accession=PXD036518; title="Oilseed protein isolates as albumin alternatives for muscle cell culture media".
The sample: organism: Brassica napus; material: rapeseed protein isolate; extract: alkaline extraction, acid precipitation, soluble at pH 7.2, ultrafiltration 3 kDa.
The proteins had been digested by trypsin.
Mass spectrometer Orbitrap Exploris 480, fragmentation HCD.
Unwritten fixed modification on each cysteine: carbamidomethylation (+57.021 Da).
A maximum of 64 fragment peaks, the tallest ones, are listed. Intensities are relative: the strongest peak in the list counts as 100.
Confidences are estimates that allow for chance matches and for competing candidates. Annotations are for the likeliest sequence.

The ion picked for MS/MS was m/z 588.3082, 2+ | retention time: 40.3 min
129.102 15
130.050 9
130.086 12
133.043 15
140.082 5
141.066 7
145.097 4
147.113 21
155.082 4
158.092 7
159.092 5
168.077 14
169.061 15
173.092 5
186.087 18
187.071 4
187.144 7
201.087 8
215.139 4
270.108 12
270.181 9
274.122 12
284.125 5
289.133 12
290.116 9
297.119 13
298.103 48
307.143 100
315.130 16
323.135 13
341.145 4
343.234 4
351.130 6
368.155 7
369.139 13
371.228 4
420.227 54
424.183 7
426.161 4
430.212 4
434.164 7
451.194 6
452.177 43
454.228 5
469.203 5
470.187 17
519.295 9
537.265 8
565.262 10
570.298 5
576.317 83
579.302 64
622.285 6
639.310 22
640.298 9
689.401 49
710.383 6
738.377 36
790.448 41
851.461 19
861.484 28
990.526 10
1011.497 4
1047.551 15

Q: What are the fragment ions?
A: y1 +K = 147.11, y2 +C = 307.14, y3 +I = 420.23, y4 +V = 519.30, y5 +G = 576.32, y6 +L = 689.40, y7 +T = 790.45, y8 +A = 861.48, y9 +E = 990.53, y10 +G = 1047.55, b2 +QG = 186.09, b3 +E = 315.13, y1-18 = 129.10, y1-17 = 130.09, y2-18 = 289.13, y2-17 = 290.12, b2-18 = 168.08, b2-17 = 169.06, b3-18 = 297.12, b3-17 = 298.10, b4-18 = 368.16, b4-17 = 369.14, b5-18 = 469.20, b5-17 = 470.19, b7-18 = 639.31, b7-17 = 640.30, b8-18 = 738.38, b9-18 = 851.46, b10-18 = 1011.50, a2 = 158.09, precursor-18(2+) = 579.30, int AT-28 = 145.10, int AT-18 = 155.08, int AT = 173.09, int GE = 187.07, int TL-28 = 187.14, int EA = 201.09, int TL = 215.14, int LGV = 270.18, int IC = 274.12, int TLGV = 371.23, int GVIC = 430.21, imm(C(cam)) = 133.04

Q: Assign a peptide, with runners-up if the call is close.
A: QGEATLGVICK [0.99]

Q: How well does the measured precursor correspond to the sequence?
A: The calculated m/z equals 588.3081; accordingly, the error equals +0.2 ppm.

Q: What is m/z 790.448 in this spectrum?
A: It is y7 at m/z 790.448: the last 7 residues (TLGVICK), charge 1+.

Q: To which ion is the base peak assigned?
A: m/z 307.143 is y2: the last 2 residues (CK), charge 1+.